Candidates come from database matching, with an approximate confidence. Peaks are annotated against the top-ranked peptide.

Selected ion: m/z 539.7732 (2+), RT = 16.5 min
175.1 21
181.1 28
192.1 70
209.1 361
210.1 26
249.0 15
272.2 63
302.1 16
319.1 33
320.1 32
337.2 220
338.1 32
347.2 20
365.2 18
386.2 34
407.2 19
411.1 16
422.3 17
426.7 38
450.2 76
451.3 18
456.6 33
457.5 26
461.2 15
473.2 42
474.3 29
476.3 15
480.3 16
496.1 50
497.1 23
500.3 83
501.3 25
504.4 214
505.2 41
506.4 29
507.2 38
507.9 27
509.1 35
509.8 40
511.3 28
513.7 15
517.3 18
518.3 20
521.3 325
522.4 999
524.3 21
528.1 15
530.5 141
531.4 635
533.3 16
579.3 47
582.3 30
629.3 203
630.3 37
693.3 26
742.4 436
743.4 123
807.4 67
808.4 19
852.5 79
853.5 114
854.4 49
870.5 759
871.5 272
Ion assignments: y1 at 175.1; y2 at 272.2; y3 at 386.2; y4 at 500.3; y5 at 629.3; y6 at 742.4; y7 at 870.5; y8^2 at 504.4; b2 at 209.1; b3 at 337.2; b4 at 450.2; b5 at 579.3; b6 at 693.3; b7 at 807.4; y7-18 at 852.5; y7-17 at 853.5; b3-18 at 319.1; a2 at 181.1; parent-18^2 at 530.5; b4 13C at 451.3; y4 13C at 501.3; y5 13C at 630.3; y6 13C at 743.4; b7 13C at 808.4; y7-17 13C at 854.4; y7 13C at 871.5
Best hit: AHQIENNPR
Reliability: 0.99
PTMs: none; Elemental formula: C44H71N17O15; Matched intensity: 55%; Bond coverage: 8 of 8; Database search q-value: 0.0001; Species: Escherichia coli

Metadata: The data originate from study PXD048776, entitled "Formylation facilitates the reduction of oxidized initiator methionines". This one is from Escherichia coli. The study asks how formylation or acetylation of initiator methionines affects their oxidation and their enzymatic reduction by methionine sulfoxide reductases. These two runs appear to be in vitro assays of a formylated MobB N-terminal substrate reduced by MsrA or by MsrB. Recorded for this sample: method: C18 nanoLC, Orbitrap Fusion Lumos, positive mode, DDA CID. Proteolysis was carried out with trypsin. The data were collected using CID fragmentation. Fragment masses are of low resolution, good to about 0.5 m/z.